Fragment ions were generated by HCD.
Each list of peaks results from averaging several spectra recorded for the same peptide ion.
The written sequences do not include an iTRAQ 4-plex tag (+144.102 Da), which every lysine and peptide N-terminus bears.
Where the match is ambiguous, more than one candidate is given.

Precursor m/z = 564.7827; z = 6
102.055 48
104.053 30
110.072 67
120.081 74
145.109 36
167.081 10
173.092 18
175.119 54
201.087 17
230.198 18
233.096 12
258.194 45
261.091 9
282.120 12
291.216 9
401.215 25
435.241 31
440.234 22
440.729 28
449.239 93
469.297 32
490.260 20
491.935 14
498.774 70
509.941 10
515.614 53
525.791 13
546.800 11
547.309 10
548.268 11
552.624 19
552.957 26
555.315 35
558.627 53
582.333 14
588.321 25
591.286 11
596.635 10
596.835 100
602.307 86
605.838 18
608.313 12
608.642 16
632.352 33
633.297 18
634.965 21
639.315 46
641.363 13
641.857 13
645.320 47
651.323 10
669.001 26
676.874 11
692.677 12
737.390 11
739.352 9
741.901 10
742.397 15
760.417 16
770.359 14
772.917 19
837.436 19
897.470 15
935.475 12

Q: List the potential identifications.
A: {"LPNFGSHVLTAAEMEAFKQRHS[Phospho]YPER": "99%"}

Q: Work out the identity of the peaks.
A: y1 (175.119); y3 (401.215); y11+++ (548.268); y12+++ (591.286); y13+++ (634.965); b1 (258.194); b6 (760.417); b7 (897.470); b7++ (449.239); b8++ (498.774); b9++ (555.315); b10++ (605.838); b11++ (641.363); b12++ (676.874); y5-H3PO4 (633.297); y6-H3PO4 (770.359); y10-H3PO4++ (737.390); y11-H3PO4++ (772.917); y12-H3PO4++ (837.436); b6-H2O (742.397); b7-H2O++ (440.234); b7-NH3++ (440.729); b8-NH3++ (490.260); b9-NH3++ (546.800); b10-H2O++ (596.835); b11-H2O++ (632.352); a1 (230.198); internal-TA (173.092); internal-AE (201.087); internal-EM-CO (233.096); internal-EM (261.091); internal-GSH (282.120); imm(E) (102.055); imm(M) (104.053); imm(H) (110.072); imm(F) (120.081); whole tag (145.109); b9-NH3++ 13C (547.309); b11++ 13C (641.857)

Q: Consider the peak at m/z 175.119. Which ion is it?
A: The peak at m/z 175.119 comes from y1, that is, the last residue (R), charge 1+.